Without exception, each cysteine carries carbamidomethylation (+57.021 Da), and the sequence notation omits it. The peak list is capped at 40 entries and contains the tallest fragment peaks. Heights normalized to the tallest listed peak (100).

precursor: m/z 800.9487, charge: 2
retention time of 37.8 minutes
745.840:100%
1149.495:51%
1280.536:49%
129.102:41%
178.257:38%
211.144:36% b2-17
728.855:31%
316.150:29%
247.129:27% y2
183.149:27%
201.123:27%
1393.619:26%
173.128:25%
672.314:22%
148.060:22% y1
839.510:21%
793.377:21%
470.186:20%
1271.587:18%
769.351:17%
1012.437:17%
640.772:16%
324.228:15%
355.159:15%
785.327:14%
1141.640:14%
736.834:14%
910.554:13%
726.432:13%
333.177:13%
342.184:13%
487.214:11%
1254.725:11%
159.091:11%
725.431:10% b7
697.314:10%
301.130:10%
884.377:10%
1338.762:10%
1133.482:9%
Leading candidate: VKGLQAQIASSGLTVE (60%)
Measured neutral mass: 1599.883 Da

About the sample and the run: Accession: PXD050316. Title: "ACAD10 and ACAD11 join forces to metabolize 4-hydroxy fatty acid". Sample: Homo sapiens. Recorded for this sample: material: cell lysate affinity pull-down; extract: anti-HA pull-down. Digestion enzyme: Glu-C. Note that the data were acquired on Orbitrap Fusion Lumos with HCD fragmentation.